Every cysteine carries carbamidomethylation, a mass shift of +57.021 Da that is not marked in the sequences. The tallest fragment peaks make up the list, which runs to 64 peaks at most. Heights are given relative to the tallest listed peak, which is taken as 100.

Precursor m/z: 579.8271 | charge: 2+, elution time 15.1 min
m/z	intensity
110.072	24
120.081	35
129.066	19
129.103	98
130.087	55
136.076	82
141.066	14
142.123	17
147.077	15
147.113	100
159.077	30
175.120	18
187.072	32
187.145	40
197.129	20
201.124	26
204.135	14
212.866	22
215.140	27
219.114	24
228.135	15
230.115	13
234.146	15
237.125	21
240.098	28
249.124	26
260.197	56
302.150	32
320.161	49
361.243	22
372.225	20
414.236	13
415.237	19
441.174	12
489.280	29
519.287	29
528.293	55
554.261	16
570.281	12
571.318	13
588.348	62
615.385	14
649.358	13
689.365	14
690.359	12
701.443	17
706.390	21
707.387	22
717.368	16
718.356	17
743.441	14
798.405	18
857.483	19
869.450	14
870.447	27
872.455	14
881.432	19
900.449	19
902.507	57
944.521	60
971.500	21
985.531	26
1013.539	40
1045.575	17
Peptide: LTSNQQNILK
Assignment confidence: 99%
Other contenders: none found
Modified residues: none; Error: -0.7 ppm; Explained intensity: 31%; Cleavages seen: 7 of 9; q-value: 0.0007; Protein match: Transmembrane protein 33 (tmem33, Q803C2); Position in protein: 154-163; Protein's organism: Danio rerio; Measured neutral mass: 1157.640 Da; Order taken from the database: Q6-I8
Peak identities:
- 147.11: y1
- 129.10: y1-H2O
- 944.52: y8
- 260.20: y2
- 130.09: y1-NH3
- 187.15: a2
- 215.14: b2
- 197.13: b2-H2O
- 372.23: y6^2+
- 857.48: y7
- 1045.58: y9
- 743.44: y6
- 615.39: y5
- 571.32: precursor-NH3^2+

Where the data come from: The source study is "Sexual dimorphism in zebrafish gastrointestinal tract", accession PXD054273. The material is from Danio rerio. Recorded for this sample: material: gastrointestinal tract. The protein sample was treated with trypsin for digestion. Spectra were recorded on Q Exactive HF using HCD fragmentation.